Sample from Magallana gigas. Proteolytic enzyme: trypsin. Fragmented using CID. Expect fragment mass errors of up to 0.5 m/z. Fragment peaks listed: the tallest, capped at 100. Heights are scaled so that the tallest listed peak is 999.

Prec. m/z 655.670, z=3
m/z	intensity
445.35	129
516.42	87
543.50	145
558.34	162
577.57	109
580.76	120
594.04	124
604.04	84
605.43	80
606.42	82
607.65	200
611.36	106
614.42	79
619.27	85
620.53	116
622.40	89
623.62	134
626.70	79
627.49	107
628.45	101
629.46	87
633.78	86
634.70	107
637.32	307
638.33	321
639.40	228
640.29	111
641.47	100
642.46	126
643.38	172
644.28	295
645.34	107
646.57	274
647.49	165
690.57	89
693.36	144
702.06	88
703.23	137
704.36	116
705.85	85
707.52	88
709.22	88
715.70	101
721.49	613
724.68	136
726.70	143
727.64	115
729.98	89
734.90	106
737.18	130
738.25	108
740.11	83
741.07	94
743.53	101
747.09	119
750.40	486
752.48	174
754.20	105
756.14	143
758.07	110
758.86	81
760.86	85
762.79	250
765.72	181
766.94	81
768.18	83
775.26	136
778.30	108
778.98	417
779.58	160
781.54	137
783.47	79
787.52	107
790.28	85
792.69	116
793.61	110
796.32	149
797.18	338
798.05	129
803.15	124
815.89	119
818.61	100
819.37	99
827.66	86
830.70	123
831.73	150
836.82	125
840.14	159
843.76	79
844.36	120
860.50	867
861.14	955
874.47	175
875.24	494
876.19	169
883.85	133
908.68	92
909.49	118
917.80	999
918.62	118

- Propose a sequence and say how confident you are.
    MNYDLDNWNKLIGQLK, 0.99

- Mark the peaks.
  445.35  y4
558.34  y5
637.32  b5
721.49  y12(2+)
778.98  y13(2+)
860.50  y14(2+)
917.80  y15(2+)

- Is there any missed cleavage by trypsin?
  1 altogether: after K10.

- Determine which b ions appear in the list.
  b5.

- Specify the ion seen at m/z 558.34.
  The peak at m/z 558.34 belongs to y5, i.e. the last 5 residues (IGQLK), charge 1+.